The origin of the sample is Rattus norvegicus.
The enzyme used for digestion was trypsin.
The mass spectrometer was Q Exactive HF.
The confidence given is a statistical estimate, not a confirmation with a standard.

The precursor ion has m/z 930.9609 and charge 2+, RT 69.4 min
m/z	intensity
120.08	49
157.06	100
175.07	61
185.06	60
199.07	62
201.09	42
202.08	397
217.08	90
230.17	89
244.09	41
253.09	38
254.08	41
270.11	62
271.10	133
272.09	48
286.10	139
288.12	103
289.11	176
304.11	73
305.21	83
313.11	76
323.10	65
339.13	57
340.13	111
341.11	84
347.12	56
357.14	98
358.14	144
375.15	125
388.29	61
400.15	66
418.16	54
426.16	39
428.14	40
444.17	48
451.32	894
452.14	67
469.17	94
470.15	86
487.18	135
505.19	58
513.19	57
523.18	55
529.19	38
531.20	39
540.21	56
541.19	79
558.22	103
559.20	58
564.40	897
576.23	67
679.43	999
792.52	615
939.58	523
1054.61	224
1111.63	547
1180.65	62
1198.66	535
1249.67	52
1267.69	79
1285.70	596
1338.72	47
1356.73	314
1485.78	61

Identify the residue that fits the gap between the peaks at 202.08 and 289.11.
For a gap of 87.03, the match is serine (S), with residue mass 87.03.

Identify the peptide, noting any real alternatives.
{"SNSSEASSGDFLDLK(+304.21)": 0.99}

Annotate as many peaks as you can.
451.32  y(1)
564.40  y(2)
679.43  y(3)
792.52  y(4)
939.58  y(5)
1054.61  y(6)
1111.63  y(7)
1198.66  y(8)
1285.70  y(9)
1356.73  y(10)
1485.78  y(11)
202.08  b(2)
289.11  b(3)
505.19  b(5)
576.23  b(6)
1180.65  y(8)-H2O
1267.69  y(9)-H2O
1338.72  y(10)-H2O
185.06  b(2)-NH3
271.10  b(3)-H2O
272.09  b(3)-NH3
358.14  b(4)-H2O
487.18  b(5)-H2O
558.22  b(6)-H2O
559.20  b(6)-NH3
157.06  SS-H2O internal
175.07  SS internal
199.07  SE-H2O internal
201.09  EA internal
217.08  SE internal
270.11  SEA-H2O internal
286.10  SSE-H2O internal
288.12  SEA internal
304.11  SSE internal
347.12  SSGD internal
375.15  SSEA internal
418.16  NSSE internal
120.08  imm(F)
305.21  intact tag

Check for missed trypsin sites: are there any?
No site was missed.

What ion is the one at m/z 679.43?
The m/z 679.43 peak is y(3), meaning the last 3 residues (DLK), charge 1+.

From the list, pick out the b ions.
b2, b3, b5 and b6.